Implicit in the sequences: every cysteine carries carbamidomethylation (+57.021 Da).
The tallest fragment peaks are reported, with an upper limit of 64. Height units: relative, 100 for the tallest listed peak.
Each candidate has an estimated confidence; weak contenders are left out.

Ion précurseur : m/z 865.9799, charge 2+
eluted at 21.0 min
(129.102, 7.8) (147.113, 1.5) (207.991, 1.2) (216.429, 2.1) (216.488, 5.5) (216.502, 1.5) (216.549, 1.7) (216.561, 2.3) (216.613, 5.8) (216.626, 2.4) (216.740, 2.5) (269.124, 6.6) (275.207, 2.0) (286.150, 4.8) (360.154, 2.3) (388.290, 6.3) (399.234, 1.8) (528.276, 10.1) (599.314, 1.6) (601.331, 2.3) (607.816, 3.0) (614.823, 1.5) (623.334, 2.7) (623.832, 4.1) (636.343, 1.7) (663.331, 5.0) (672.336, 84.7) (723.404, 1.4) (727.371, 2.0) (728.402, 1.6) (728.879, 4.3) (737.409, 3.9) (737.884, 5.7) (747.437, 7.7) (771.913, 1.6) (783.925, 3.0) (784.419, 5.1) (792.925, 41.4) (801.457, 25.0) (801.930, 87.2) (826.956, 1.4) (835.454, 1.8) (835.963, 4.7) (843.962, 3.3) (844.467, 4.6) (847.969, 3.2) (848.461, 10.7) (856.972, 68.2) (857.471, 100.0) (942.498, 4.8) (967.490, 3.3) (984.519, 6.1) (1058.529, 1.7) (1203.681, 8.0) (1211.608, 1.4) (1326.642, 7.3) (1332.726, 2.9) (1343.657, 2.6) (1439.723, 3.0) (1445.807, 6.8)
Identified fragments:
* 857.471 = parent-NH3 2+
* 672.336 = b11 2+
* 856.972 = parent-H2O 2+
* 792.925 = b13 2+
* 801.457 = y13 2+
* 528.276 = b4
* 1203.681 = y10
* 129.102 = y1-H2O
* 747.437 = y6
* 1326.642 = b11-NH3
* 1445.807 = y12
* 269.124 = b2-NH3
* 388.290 = y3
* 984.519 = b8
* 784.419 = b13-NH3 2+
* 663.331 = b11-H2O 2+
* 286.150 = b2
* 728.879 = b12 2+
* 967.490 = b8-NH3
* 1439.723 = b12-NH3
* 783.925 = b13-H2O 2+
* 1332.726 = y11
* 1343.657 = b11
* 601.331 = internal-PFDLK
* 360.154 = internal-PFD
* 275.207 = y2
* 727.371 = b6
* 399.234 = b3
* 599.314 = b5
* 147.113 = y1
* 614.823 = b10 2+
* 1211.608 = b10-NH3
* 723.404 = y12 2+
Top hit: ERLEAQTRPFDLKK
Certainty: very strong, 99%
Precursor mass error: -1.3 ppm | Share of listed intensity explained: 72% | From protein: Myosin-7 (MYH7, P12883) | Organism: Homo sapiens

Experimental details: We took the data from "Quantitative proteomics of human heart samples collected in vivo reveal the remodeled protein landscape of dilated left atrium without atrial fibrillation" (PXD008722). The sample under study is from Homo sapiens. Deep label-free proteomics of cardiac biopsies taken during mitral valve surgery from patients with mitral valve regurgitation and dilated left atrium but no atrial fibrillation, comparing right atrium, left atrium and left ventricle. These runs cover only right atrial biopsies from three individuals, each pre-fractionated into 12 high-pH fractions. Conditions of this sample: material: right atrium biopsy; clinical group: mitral valve regurgitation; fraction: 12. Proteins were proteolysed with trypsin. Precursors were fragmented using HCD; instrument: Q Exactive.